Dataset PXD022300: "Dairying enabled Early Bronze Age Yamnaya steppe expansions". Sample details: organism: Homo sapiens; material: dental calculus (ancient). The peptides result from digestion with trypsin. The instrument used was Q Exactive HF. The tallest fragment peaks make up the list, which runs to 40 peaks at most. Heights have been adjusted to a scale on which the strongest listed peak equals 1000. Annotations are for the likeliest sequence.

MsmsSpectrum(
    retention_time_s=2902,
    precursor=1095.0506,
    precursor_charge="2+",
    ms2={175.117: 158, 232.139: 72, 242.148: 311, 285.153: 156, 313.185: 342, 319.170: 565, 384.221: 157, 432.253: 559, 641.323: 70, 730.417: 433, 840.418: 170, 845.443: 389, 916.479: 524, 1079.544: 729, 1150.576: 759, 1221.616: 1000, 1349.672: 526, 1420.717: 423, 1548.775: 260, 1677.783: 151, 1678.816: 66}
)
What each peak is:
175.12 y1 +R
232.14 y2 +G
319.17 y3 +S
432.25 y4 +L
730.42 y7 +AQV
845.44 y8 +D
916.48 y9 +A
1079.54 y10 +Y
1150.58 y11 +A
1221.62 y12 +A
1349.67 y13 +Q
1420.72 y14 +A
1548.78 y15 +Q
242.15 b3 +AAV
313.19 b4 +A
384.22 b5 +A
641.32 b7 +QE
840.42 b9 +QA
Putative peptide: AAVAAQEQAQAAYADAQVLSGR - almost certain, 99%
Elemental formula: C92H149N29O33
Monoisotopic mass: 2188.0873 Da
Share of listed intensity explained: 95%
Backbone bonds with an ion: 16 of 21
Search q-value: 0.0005
Measured neutral mass: 2188.087 Da
Order taken from the database: A1-V3, Q6-E7, A16-V18